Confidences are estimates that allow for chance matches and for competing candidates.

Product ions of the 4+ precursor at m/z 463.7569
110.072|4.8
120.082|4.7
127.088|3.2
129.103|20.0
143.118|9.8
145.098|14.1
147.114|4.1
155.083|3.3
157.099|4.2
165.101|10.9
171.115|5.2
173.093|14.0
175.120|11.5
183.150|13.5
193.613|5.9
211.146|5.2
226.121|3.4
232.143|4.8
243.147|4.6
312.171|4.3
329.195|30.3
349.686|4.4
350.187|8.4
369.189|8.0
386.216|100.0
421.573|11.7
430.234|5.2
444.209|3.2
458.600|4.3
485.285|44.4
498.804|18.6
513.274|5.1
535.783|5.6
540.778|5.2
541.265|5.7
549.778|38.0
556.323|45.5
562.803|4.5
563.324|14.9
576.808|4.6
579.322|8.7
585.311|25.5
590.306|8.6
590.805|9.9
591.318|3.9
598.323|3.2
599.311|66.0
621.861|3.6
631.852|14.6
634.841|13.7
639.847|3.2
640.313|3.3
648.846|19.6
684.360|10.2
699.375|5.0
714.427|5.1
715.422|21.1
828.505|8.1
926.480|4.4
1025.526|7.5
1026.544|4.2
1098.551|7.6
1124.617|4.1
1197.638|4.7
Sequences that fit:
1. TAKEKPQEGEVVAVGPGR [secure]
PTMs: none
Chemical formula: C79H134N24O27
Calculated monoisotopic mass: 1850.9850 Da
Precursor error: +7.3 ppm
Explained intensity: 67%
Measured neutral mass: 1850.998 Da
Matched peaks: 129.103 (int(VG-28)) | 143.118 (int(VA-28)) | 145.098 (a(2)) | 155.083 (b(2)-18) | 157.099 (int(VG)) | 165.101 (y(3)(2+)) | 171.115 (int(VA)) | 173.093 (b(2)) | 175.120 (y(1)) | 193.613 (y(4)(2+)) | 226.121 (int(PQ)) | 232.143 (y(2)) | 243.147 (y(5)(2+)) | 312.171 (y(3)-17) | 329.195 (y(3)) | 369.189 (y(4)-17) | 386.216 (y(4)) | 430.234 (b(4)) | 485.285 (y(5)) | 540.778 (b(10)-18(2+)) | 541.265 (b(10)-17(2+)) | 549.778 (b(10)(2+)) | 556.323 (y(6)) | 590.306 (b(11)-18(2+)) | 590.805 (b(11)-17(2+)) | 599.311 (b(11)(2+)) | 639.847 (b(12)-18(2+)) | 648.846 (b(12)(2+)) | 684.360 (b(13)(2+)) | 1098.551 (b(10)) | 1197.638 (y(12))

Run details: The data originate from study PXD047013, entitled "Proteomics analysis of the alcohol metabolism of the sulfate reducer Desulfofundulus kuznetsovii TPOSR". The biological source of the sample is Desulfofundulus sp. TPOSR. Sample details: strain: TPOSR (DSM 110707); genome: GCF_011393055.1; material: cells; treatment: methanol (20 mM) as electron donor; time: mid-exponential phase. The enzyme used for digestion was trypsin. MS2 spectra: HCD, acquired on Orbitrap Exploris 480.